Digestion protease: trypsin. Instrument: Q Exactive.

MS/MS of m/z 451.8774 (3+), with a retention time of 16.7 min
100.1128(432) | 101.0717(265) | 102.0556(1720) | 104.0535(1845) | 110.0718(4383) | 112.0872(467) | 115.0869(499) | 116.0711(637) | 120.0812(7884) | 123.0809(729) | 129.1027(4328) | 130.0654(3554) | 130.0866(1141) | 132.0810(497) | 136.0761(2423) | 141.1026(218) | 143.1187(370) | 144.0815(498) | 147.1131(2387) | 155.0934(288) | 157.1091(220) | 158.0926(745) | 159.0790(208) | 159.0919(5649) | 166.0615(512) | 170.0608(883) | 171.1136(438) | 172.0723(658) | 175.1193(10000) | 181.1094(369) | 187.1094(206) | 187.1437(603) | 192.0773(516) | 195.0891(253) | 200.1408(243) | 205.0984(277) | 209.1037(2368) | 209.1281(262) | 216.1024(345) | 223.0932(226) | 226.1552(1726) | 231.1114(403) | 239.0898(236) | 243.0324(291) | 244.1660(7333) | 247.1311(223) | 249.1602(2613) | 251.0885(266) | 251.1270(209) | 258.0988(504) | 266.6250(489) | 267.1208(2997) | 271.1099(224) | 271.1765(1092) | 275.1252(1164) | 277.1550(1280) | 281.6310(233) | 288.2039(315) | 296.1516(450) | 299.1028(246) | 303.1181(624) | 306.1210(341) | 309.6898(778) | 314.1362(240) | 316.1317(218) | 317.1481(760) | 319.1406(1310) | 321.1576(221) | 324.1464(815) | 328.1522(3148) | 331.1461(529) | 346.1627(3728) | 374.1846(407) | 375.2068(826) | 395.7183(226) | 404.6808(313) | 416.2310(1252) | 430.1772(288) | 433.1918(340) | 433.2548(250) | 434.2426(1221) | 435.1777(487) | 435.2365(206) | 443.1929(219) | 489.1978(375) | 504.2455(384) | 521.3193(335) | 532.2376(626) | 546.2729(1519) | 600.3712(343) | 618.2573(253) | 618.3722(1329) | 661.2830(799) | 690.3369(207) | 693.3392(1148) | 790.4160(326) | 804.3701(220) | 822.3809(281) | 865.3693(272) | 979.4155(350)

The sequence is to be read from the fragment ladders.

The precursor, m/z 451.8774 with charge state 3+, has neutral mass 1352.610 Da.

Start at 19.018 (water plus a proton) and follow the y series from the C-terminus:
y1 147.1131: +128.0953 = K
y2 244.1660: +97.0529 = P
y3 375.2068: +131.0408 = M
y5 546.2729: +171.0661 = perhaps G + N (order unknown)
y6 693.3392: +147.0663 = F
y7 822.3809: +129.0417 = E
Subtracting the last y ion from MH+: 531.24 = an unread stretch

b ions in order from the N-terminus, measured from a proton (1.007):
b2 209.1037: +208.0964 = perhaps A + H (order unknown)
b3 346.1627: +137.0590 = H
b4 532.2376: +186.0749 = W
b5 661.2830: +129.0454 = E
b7 865.3693: +204.0863 = perhaps F + G (order unknown)
b8 979.4155: +114.0462 = N
Beyond the last b ion, up to the whole peptide (MH+, less water): 356.19 = an unread stretch

From b 865.3693, y 546.2729 and the neutral mass: 57.02 = G

What the steps support is [gap 208.0964]HWEFGNMPK; they leave the rest open.

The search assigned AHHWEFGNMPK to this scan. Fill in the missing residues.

AH accounts for the 208.0964 gap (calc. 208.096).
Its calculated mass is 1352.608 Da, and the precursor gives 1352.610.

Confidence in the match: 99%
Identified fragments:
- 147.1131: y1
- 244.1660: y2
- 375.2068: y3
- 546.2729: y5
- 693.3392: y6
- 822.3809: y7
- 209.1037: b2
- 346.1627: b3
- 532.2376: b4
- 266.6250: b4²⁺
- 661.2830: b5
- 331.1461: b5²⁺
- 404.6808: b6²⁺
- 865.3693: b7
- 433.1918: b7²⁺
- 979.4155: b8
- 129.1027: y1-H2O
- 130.0866: y1-NH3
- 226.1552: y2-H2O
- 804.3701: y7-H2O
- 328.1522: b3-H2O
- 181.1094: a2
- 504.2455: a4
- 172.0723: int GN
- 205.0984: int FG
- 247.1311: int HH-CO
- 275.1252: int HH
- 296.1516: int HW-CO
- 316.1317: int WE
- 319.1406: int FGN
- 324.1464: int HW
- 102.0556: immonium E
- 104.0535: immonium M
- 110.0718: immonium H
- 120.0812: immonium F
- 159.0919: immonium W